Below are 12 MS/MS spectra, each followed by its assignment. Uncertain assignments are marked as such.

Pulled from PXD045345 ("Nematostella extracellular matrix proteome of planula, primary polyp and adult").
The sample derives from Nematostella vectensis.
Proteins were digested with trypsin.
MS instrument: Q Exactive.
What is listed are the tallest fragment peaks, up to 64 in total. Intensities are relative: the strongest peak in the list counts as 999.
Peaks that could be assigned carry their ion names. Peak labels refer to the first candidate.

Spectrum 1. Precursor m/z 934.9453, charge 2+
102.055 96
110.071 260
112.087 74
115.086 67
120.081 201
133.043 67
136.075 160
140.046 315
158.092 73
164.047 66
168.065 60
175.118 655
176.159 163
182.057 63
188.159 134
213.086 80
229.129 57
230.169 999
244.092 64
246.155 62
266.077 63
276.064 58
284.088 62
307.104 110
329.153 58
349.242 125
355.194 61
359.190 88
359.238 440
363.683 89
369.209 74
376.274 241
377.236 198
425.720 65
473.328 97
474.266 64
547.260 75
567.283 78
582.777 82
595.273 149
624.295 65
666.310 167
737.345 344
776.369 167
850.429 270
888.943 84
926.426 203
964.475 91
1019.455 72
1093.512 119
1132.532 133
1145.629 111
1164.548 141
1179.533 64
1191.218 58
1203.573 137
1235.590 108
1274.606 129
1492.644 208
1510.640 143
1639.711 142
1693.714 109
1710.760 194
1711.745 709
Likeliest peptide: unassigned

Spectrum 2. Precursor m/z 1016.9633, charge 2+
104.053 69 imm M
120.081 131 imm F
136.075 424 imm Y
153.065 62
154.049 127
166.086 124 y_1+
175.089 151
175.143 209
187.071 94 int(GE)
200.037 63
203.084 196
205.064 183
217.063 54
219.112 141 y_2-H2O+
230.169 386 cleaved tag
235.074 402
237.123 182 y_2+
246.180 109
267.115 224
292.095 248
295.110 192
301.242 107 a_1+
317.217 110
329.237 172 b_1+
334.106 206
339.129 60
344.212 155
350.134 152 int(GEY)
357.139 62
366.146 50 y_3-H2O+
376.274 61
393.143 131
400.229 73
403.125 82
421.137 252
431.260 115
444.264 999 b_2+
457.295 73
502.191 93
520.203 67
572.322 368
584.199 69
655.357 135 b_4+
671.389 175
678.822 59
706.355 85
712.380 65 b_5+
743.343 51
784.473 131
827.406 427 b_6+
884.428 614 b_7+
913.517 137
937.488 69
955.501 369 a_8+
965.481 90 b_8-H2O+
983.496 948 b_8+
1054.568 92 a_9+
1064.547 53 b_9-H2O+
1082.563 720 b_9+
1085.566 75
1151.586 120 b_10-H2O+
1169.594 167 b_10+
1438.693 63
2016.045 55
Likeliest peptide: [+229.1629]-VDPNGDGVVSMGEYM[+15.9949]AF, about even; [+229.1629]-VDPNGDGVVSM[+15.9949]GEYMAF, about even

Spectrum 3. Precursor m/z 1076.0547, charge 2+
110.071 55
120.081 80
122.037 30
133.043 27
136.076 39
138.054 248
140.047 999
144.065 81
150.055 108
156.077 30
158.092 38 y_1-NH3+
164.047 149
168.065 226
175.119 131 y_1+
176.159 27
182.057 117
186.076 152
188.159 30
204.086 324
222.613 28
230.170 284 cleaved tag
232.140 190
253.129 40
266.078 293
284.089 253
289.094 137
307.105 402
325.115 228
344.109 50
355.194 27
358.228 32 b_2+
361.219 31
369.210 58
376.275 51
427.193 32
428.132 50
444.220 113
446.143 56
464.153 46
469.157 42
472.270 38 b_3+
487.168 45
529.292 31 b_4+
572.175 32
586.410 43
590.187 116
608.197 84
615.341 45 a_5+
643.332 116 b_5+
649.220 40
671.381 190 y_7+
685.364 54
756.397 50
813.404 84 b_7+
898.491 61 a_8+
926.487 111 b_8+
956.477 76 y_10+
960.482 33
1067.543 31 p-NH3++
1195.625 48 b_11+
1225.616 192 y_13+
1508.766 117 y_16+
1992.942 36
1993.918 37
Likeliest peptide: [+229.1629]-GANGNP[+15.9949]GIP[+15.9949]GVP[+15.9949]GDAGLTGPR, more likely than not

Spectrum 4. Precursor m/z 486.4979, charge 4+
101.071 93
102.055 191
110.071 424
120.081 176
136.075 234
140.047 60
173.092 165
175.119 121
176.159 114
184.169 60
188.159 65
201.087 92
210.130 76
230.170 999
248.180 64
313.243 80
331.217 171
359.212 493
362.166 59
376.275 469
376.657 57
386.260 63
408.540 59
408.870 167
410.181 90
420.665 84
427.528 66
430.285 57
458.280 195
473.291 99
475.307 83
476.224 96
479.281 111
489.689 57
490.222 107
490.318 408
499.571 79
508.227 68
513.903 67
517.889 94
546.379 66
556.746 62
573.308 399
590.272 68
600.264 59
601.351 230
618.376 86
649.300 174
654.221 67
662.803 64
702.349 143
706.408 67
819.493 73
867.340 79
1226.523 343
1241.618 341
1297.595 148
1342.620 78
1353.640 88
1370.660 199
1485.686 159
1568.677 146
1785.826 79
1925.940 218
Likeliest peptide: not identified

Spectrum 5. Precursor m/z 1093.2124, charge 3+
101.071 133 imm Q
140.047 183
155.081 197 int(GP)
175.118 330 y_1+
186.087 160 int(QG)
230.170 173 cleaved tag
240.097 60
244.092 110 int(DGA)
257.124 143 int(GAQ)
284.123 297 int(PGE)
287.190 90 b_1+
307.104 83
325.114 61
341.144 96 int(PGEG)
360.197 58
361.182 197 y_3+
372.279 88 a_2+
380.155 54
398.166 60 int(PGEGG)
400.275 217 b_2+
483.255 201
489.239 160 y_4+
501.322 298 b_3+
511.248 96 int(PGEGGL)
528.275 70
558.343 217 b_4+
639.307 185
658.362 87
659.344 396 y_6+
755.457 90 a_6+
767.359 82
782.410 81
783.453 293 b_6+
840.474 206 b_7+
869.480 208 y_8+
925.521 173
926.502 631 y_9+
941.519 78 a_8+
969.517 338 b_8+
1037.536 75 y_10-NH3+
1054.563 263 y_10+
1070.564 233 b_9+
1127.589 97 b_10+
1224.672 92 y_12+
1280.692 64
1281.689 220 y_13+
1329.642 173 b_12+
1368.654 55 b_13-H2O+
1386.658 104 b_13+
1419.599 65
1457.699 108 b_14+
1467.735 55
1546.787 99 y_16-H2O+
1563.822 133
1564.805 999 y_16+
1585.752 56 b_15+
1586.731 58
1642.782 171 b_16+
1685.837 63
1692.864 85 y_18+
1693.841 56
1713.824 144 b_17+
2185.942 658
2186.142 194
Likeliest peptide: [+229.1629]-GITGPQGETGSDGAQGAPGEGGLQGPIGLQGQ[+0.9840]R, about even; [+229.1629]-GITGPQGETGSDGAQGAPGEGGLQGPIGLQ[+0.9840]GQR, about even

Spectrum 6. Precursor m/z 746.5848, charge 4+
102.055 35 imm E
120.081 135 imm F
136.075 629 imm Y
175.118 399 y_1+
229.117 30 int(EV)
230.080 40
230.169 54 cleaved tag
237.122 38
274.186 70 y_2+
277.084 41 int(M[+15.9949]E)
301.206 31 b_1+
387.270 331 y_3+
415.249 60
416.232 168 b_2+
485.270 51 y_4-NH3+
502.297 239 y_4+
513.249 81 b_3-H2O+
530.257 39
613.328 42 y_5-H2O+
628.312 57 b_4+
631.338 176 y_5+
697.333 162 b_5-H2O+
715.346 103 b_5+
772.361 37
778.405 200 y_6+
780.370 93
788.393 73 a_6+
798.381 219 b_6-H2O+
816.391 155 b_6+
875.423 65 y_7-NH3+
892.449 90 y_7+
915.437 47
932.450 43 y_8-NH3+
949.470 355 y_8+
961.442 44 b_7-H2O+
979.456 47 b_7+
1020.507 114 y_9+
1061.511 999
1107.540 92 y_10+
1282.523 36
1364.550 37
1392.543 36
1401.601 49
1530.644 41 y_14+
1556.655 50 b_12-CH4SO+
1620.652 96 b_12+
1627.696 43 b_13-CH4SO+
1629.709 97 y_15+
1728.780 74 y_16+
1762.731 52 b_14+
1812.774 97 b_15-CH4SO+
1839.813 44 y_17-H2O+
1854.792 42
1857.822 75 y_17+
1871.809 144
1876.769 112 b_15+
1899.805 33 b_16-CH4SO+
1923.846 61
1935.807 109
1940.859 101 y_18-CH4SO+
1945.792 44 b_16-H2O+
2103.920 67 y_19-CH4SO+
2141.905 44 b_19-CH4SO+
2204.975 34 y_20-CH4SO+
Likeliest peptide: [+229.1629]-ADDPSTYM[+15.9949]EVVEAANSAGNFEDLVR, carrying a potassium ion in place of a proton (+37.956 Da) at an undetermined site, highly likely

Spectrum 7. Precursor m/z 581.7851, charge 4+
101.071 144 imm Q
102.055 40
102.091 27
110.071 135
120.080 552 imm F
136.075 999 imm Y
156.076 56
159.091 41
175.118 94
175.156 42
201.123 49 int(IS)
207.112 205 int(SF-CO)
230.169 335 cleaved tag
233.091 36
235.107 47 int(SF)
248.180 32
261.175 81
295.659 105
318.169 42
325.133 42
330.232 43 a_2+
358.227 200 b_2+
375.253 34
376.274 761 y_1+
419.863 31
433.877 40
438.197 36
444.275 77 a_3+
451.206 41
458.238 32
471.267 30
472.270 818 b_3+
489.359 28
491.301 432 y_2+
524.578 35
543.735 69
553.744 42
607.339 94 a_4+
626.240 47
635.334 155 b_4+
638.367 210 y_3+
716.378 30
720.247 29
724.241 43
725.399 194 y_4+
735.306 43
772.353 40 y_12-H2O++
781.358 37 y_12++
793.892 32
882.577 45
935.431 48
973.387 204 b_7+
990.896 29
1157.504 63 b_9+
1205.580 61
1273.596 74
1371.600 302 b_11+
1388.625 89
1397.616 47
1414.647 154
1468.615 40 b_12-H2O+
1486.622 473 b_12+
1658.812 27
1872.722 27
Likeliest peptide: [+229.1629]-GANYQGDIAVDDISFDK[+229.1629] with a potassium ion in place of a proton (+37.956 Da) (unlocalised), highly likely

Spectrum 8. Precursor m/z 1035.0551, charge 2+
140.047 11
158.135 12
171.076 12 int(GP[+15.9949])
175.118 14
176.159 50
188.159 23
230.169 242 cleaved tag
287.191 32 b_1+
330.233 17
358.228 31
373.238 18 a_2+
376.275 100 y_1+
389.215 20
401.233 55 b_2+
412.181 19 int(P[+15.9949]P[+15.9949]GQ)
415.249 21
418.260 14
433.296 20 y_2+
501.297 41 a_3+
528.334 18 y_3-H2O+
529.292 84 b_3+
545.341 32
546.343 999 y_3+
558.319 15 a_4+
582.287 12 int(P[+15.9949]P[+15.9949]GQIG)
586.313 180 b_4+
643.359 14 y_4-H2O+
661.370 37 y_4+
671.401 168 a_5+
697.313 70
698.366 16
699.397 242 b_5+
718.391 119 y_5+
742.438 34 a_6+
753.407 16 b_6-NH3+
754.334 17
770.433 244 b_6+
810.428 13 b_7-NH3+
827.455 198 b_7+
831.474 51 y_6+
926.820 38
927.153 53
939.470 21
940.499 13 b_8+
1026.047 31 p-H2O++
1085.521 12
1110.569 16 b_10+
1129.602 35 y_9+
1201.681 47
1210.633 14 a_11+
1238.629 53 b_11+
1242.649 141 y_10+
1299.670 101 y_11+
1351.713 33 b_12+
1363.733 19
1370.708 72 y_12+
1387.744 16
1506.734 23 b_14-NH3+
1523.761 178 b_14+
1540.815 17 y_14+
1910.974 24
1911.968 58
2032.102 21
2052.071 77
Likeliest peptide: [+229.1629]-GNQGIAGP[+15.9949]P[+15.9949]GQIGDP[+15.9949]GK[+229.1629], more likely than not

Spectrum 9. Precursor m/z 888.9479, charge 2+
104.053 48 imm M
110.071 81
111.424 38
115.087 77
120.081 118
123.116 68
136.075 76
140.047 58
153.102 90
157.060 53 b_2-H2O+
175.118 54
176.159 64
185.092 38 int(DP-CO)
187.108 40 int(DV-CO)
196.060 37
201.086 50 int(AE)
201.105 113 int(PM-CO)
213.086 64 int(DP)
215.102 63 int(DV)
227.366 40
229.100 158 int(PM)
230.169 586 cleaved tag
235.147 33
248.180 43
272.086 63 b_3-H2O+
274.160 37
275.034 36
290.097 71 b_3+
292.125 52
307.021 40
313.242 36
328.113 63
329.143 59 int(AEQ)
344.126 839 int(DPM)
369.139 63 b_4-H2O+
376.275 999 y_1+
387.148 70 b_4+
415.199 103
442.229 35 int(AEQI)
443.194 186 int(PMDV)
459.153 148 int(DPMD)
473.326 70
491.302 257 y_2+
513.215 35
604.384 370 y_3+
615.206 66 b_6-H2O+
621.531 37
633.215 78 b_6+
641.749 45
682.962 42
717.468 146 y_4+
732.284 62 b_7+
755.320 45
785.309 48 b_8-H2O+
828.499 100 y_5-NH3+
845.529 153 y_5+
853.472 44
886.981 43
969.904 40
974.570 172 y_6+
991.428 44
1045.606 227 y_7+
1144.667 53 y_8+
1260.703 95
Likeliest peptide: SSDPMDVAEQILDK[+229.1629], almost certain

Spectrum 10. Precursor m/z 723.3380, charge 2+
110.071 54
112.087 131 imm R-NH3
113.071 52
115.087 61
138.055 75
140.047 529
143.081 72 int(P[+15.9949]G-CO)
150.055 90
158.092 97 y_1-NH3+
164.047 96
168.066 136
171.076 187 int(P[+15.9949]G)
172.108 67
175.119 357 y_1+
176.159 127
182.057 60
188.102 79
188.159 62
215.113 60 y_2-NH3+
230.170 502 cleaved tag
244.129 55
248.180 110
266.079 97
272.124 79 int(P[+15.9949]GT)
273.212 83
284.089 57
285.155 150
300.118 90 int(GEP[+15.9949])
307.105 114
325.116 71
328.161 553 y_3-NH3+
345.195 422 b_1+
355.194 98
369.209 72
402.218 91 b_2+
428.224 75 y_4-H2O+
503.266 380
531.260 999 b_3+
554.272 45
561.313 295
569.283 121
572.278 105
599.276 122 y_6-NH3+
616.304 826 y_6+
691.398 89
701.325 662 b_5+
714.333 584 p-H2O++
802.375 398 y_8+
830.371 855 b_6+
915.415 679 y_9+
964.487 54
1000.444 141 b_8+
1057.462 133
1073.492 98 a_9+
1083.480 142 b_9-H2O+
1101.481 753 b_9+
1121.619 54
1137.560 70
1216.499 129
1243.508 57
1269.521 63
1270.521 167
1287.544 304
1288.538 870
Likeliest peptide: [+229.1629]-DGEP[+15.9949]GEP[+15.9949]GTP[+15.9949]GR, more likely than not

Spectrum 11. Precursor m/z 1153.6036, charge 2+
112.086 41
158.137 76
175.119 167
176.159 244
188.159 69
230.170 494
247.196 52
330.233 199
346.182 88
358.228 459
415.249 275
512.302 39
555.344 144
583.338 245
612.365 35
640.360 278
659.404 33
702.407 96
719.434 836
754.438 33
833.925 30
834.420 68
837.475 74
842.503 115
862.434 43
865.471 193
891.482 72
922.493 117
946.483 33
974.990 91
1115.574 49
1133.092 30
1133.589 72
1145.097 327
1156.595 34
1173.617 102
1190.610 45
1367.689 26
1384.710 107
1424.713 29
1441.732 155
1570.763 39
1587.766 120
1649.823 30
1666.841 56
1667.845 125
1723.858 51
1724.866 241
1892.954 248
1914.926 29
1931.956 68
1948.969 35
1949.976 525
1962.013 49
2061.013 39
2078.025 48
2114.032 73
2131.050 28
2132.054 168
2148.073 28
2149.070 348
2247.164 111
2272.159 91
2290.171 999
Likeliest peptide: no reliable match

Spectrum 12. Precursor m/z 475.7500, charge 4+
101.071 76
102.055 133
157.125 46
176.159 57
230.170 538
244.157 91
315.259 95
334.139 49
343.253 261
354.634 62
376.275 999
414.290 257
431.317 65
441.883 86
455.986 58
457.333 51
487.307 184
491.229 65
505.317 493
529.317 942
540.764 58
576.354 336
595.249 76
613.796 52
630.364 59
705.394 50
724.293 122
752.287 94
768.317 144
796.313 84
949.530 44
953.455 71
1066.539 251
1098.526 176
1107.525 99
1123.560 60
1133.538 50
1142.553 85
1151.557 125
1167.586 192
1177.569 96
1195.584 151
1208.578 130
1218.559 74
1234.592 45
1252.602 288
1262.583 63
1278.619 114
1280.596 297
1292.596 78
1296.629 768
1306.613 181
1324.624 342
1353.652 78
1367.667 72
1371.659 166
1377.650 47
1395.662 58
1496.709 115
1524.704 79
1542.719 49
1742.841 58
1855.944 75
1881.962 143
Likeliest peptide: no reliable match